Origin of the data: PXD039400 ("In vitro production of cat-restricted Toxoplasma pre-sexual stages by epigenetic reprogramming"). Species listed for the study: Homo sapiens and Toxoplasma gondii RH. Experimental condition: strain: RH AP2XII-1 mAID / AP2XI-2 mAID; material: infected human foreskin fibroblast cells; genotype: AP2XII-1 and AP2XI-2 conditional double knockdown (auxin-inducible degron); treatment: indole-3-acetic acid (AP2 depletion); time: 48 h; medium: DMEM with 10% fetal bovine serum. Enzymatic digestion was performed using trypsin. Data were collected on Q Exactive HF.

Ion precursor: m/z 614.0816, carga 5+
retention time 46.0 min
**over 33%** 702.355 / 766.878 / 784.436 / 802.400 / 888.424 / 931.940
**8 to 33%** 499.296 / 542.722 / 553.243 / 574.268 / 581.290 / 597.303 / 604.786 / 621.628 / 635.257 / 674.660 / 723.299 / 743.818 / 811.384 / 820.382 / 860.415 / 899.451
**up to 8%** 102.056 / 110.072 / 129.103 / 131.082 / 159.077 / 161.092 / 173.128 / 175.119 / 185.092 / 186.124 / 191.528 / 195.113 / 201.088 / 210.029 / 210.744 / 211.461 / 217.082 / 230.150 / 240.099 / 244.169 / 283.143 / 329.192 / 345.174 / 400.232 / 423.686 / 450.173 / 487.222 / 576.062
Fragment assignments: y1 +R (175.119), y3 +GP (329.192), y4 +A (400.232), y5 +V (499.296), y8 +EGV (784.436), y9 +D (899.451), y14(2+) (702.355), y15(2+) +E (766.878), y16(2+) +A (802.400), y18(2+) +GD (888.424), y19(2+) +S (931.940), y19(3+) (621.628), b2 +TK (230.150), b3 +D (345.174), b22(3+) (723.299), internal SA-CO (131.082), internal SA (159.077), internal AE (201.088), imm. E (102.056), imm. H (110.072)
ID: TKDGDANNETSASGDAEGGRHPDEGVVAGPR
Certainty: fairly confident
Could also be: none
Formula: C121H192N42O52
Calculated monoisotopic mass: 3065.3671 Da
Mass error: +1.5 ppm
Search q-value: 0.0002
Protein's organism: Toxoplasma gondii
Measured neutral mass: 3065.372 Da
Order not shown by the fragments: T1-K2, G4-A12, G14-D15, G18-P22, E24-V26, G29-P30